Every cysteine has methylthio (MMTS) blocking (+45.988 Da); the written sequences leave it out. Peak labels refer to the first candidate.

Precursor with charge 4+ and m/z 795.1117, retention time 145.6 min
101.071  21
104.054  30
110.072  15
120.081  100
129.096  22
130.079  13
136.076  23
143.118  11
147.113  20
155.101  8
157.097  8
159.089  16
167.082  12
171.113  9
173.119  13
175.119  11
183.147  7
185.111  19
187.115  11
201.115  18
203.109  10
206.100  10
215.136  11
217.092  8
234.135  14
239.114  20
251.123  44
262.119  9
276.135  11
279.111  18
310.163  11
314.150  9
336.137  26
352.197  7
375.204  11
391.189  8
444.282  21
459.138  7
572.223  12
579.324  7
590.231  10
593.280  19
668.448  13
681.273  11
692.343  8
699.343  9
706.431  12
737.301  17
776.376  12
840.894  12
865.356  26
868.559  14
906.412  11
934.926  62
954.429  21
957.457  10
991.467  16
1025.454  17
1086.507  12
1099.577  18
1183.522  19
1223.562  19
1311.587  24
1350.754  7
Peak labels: 147.113 (y1); 957.457 (y8); 1086.507 (y9); 1223.562 (y10); 776.376 (y14^2); 840.894 (y15^2); 906.412 (y16^2); 934.926 (y17^2); 991.467 (y18^2); 590.231 (b5); 737.301 (b6); 865.356 (b7); 459.138 (b4-18); 572.223 (b5-18); 101.071 (Q immonium); 104.054 (M immonium); 110.072 (H immonium); 120.081 (F immonium); 136.076 (Y immonium)
Call: CPETLFQPSFIGMESAGIHETTYNSIMK (90%)
Chemical formula: C139H213N33O44S4
Calculated mass: 3176.4327 Da
Precursor mass error: -4.7 ppm
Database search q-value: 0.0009
Order taken from the database: C1-L5, P8-F10, S15-I18, T21-M27

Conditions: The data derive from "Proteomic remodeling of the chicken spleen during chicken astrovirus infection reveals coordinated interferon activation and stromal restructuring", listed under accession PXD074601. The sample was obtained from Gallus gallus. Sample details: strain: specific-pathogen-free White Leghorn; material: spleen; time: 4 days post-infection. Proteins were subjected to digestion with trypsin. Instrument | Q Exactive.